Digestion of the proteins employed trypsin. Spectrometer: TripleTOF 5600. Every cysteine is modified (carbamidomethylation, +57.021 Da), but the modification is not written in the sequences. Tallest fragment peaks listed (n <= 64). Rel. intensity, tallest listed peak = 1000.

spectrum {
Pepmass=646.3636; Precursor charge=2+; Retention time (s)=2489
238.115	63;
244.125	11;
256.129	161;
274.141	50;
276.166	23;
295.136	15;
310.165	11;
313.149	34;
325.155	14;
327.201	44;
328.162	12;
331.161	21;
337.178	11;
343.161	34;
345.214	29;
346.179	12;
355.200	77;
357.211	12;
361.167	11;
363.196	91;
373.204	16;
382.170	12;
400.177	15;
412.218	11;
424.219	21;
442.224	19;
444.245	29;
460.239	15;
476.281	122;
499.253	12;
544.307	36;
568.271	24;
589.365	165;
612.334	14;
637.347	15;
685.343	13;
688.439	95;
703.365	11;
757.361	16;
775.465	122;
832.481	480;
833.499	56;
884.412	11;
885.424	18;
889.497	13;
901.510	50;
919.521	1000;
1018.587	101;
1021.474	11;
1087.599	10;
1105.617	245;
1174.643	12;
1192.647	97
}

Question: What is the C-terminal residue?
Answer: Arginine, written R.

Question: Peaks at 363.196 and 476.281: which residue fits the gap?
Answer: Here the gap is 113.085, a match for leucine or isoleucine (L/I) with its residue mass of 113.084.

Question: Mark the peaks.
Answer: b3-18 at 256.13; b3 at 274.14; y2 at 276.17; internal-SVSG at 331.16; a4 at 345.21; b4-18 at 355.20; internal-GSVI at 357.21; y3 at 363.20; b4 at 373.20; b5-18 at 442.22; b5 at 460.24; y4 at 476.28; b6-18 at 499.25; y11-18^2 at 544.31; y5 at 589.37; prec-18^2 at 637.35; b8-18 at 685.34; y6 at 688.44; b8 at 703.37; y7 at 775.47; y8 at 832.48; y9-18 at 901.51; y9 at 919.52; y10 at 1018.59; y11-18 at 1087.60; y11 at 1105.62; y12-18 at 1174.64; y12 at 1192.65

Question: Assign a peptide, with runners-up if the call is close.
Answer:
1. VSSVSGSVIISTR - very high

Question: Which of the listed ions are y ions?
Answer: y2, y3, y4, y5, y6, y7, y8, y9, y10, y11 and y12.

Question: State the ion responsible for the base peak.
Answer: mz=919.521; ion=y9; description=the last 9 residues (SGSVIISTR), charge 1+